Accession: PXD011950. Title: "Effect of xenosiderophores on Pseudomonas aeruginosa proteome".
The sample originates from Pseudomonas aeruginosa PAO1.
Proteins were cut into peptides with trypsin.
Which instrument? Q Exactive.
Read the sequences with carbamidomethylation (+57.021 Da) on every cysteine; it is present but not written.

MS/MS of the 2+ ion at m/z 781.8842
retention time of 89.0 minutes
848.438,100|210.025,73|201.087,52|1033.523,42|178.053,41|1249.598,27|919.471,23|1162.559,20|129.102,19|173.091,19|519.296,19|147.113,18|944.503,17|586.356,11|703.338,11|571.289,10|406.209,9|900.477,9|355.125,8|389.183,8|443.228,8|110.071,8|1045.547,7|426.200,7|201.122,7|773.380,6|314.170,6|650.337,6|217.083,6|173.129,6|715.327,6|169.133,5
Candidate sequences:
* AELSENAPTMLQMK	0.99
Modified residues: none
Molecular formula: C65H111N17O23S2
Cleavages seen: 10 of 13
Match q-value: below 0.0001
From protein: Polyribonucleotide nucleotidyltransferase (pnp, Q9HV59)
Position in protein: 547-560
Protein's organism: Pseudomonas aeruginosa
Peak identities:
129.10 y1-H2O
147.11 y1
173.09 a2
173.13 internal LS-CO
201.09 b2
201.12 internal LS
217.08 internal SE
314.17 b3
389.18 y3-NH3
406.21 y3
519.30 y4
571.29 internal PTMLQ
650.34 y5
715.33 b7
848.44 y7
919.47 y8
1033.52 y9
1162.56 y10
1249.60 y11